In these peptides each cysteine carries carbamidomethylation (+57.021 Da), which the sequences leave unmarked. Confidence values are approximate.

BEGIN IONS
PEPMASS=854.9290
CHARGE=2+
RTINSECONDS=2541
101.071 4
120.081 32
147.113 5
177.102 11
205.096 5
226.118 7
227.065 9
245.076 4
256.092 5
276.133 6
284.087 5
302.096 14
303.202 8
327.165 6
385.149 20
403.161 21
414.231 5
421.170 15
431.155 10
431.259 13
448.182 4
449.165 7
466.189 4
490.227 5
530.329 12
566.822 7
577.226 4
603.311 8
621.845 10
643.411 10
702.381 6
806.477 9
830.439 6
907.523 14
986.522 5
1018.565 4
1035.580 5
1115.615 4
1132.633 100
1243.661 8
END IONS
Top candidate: EDGFQPQTYLVQGVK (firm, 99%)
Modifications: none
Theoretical neutral mass: 1707.8468 Da
Precursor mass error: -2.0 ppm
Intensity explained: 85%
Ion assignments: 101.071: imm. Q, 120.081: imm. F, 147.113: y1, 177.102: internal-GF-CO, 205.096: internal-GF, 226.118: internal-QP, 227.065: b2-H2O, 245.076: b2, 276.133: internal-FQ, 284.087: b3-H2O, 302.096: b3, 303.202: y3, 327.165: internal-PQT, 414.231: y4-NH3, 421.170: a4, 431.155: b4-H2O, 431.259: y4, 448.182: internal-DGFQ, 449.165: b4, 490.227: internal-PQTY, 530.329: y5, 566.822: y10^2, 577.226: b5, 603.311: internal-PQTYL, 621.845: y11-H2O^2, 643.411: y6, 702.381: internal-PQTYLV, 806.477: y7, 907.523: y8, 1035.580: y9, 1115.615: y10-NH3, 1132.633: y10, 1243.661: y11-NH3

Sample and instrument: Sample details: run type: standard. Frag. method: HCD. No biological sample was used; the peptides were synthesised.